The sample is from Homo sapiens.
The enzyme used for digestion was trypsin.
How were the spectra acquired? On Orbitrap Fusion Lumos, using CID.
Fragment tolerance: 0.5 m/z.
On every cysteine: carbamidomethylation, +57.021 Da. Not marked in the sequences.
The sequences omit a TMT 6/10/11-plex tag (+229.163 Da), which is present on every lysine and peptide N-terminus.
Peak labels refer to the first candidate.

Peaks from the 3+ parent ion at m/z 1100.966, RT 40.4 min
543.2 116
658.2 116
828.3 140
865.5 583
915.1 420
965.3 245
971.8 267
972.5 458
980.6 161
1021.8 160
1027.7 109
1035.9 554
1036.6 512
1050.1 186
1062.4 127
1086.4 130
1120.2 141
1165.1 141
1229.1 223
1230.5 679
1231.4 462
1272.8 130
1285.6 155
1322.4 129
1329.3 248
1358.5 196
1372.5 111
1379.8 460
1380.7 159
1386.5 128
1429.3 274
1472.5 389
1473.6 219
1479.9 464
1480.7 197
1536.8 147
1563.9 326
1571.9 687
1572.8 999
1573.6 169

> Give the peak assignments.
y6 658.2, y8 +AV 828.3, y10 +SF 1062.4, y12 +PA 1230.5, y13 +Q 1358.5, y14 +N 1472.5, y15 +V 1571.9, y16++ +K 965.3, y17++ +L 1021.8, y18++ +G 1050.1, y20++ +ET 1165.1, y21++ +Q 1229.1, y22++ +L 1285.6, y23++ +S 1329.3, y24++ +T 1379.8, y25++ +V 1429.3, y26++ +T 1479.9, b3 +LTV 543.2, b7 972.5, b11 1372.5, b12++ +K 865.5, b13++ +V 915.1, b14++ +N 971.8, b15++ +Q 1035.9, b17++ +PA 1120.2, b20++ +SFA 1272.8, b21++ +V 1322.4, b22++ +Q 1386.5, b26++ 1563.9, y12 iso1 1231.4, y14 iso1 1473.6

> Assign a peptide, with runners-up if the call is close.
LTVTSLQETGLKVNQPASFAVQLNGAR
Certainty: 99%
Next best: none in contention

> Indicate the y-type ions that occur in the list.
y6, y8, y10, y12, y13, y14, y15, y16, y17, y18, y20, y21, y22, y23, y24, y25 and y26.

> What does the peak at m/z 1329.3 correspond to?
The annotation at m/z 1329.3 is y23++, which stands for the last 23 residues (SLQETGLKVNQPASFAVQLNGAR), charge 2+.

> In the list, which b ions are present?
b3, b7, b11, b12, b13, b14, b15, b17, b20, b21, b22 and b26.

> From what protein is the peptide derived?
Filamin-C (FLNC, Q14315), residues 2411 to 2437.